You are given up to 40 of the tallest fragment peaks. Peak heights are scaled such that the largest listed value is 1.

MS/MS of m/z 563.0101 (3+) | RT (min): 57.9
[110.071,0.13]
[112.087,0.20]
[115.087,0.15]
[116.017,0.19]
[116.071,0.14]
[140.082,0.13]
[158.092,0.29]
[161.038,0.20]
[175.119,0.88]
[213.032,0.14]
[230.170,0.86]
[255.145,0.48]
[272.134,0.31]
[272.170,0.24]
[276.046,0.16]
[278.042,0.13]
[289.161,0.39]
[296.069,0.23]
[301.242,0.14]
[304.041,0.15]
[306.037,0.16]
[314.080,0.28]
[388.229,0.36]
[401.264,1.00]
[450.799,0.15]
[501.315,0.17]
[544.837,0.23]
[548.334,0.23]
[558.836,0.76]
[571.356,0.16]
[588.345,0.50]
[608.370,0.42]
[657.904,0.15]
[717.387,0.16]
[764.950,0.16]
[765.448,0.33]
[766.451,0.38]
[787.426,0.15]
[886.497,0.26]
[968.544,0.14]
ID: (tmt)-VK(tmt)DVSEVVTPR [99%]
Error: +0.2 ppm
Share of listed intensity explained: 53%
Bond coverage: 7 of 10
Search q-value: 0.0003
Protein: Complement factor B (CFB, P81187)
Position in protein: 669-679
Neutral mass: 1686.008 Da
Fragment matches:
m/z 175.119: y1 +R
m/z 272.170: y2 +P
m/z 571.356: y5 +VVT
m/z 787.426: y7 +SE
m/z 886.497: y8 +V
m/z 401.264: b3++ +(tmt)-VK(tmt)D
m/z 450.799: b4++ +V
m/z 558.836: b6++ +SE
m/z 608.370: b7++ +V
m/z 657.904: b8++ +V
m/z 158.092: y1-NH3
m/z 255.145: y2-NH3
m/z 301.242: a1
m/z 112.087: imm. R-NH3
m/z 230.170: cleaved tag

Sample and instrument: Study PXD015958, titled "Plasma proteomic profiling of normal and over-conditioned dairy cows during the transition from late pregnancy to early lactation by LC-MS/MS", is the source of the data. Species sampled: Bos taurus. Sample conditions: strain: Holstein; material: blood plasma. Peptides were generated by digestion with trypsin. The peptides were measured on Q Exactive Plus.